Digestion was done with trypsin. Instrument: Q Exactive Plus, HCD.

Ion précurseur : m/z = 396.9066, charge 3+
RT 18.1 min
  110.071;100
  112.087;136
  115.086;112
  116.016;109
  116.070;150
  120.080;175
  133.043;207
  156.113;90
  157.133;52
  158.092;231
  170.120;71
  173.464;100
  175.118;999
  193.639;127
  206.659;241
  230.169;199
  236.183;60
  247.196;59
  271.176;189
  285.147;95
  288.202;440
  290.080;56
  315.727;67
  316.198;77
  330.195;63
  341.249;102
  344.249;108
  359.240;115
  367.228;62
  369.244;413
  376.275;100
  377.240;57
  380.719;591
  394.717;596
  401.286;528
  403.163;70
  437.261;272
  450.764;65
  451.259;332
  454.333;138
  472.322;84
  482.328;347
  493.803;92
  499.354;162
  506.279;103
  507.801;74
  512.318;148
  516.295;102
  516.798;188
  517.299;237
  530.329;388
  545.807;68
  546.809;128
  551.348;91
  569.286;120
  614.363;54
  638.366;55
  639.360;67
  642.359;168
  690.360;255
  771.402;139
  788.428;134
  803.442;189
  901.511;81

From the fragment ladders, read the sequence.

The precursor appears at m/z 396.9066 with charge 3+; its neutral mass is 1187.698 Da.

The y-ion series, read from the C-terminus, with a start of 19.018 (water plus a proton):
y1 175.118: +156.100 = R
y2 288.202: +113.084 = L/I
y3 401.286: +113.084 = L/I
y4 530.329: +129.043 = E
y5 690.360: +160.031 = C(+57.02)
y6 803.442: +113.082 = L/I
Gap from the last y ion to MH+: 385.26 = R with the terminal +229.16

The b-ion series, read from the N-terminus, with a start of 1.007 (one proton):
b2 499.354: +498.347 = a gap that fits L/I + R, after taking off the terminal +229.16 (order open)
b4 788.428: +289.074 = a gap that fits C(+57.02) + E (order open)
b5 901.511: +113.083 = L/I
Last b ion to MH+ minus water: 269.18 = a gap that fits L/I + R (order open)

The peptide assignment is (tmt)-RLC(cam)ELLR, for which the calculated mass is 1187.701 Da. Caveat: nothing in these steps tells L from I.

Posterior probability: 99%
Marked peaks: 112.09 imm(R-NH3) | 133.04 imm(C(cam)) | 158.09 y(1)-NH3 | 175.12 y(1) | 193.64 b(1)²⁺ | 230.17 cleaved tag | 271.18 y(2)-NH3 | 288.20 y(2) | 290.08 int C(cam)E | 330.20 b(3)²⁺ | 394.72 b(4)²⁺ | 401.29 y(3) | 403.16 int LC(cam)E | 451.26 b(5)²⁺ | 482.33 b(2)-NH3 | 499.35 b(2) | 507.80 b(6)²⁺ | 512.32 y(4)-H2O | 530.33 y(4) | 642.36 b(3)-NH3 | 690.36 y(5) | 771.40 b(4)-NH3 | 788.43 b(4) | 803.44 y(6) | 901.51 b(5)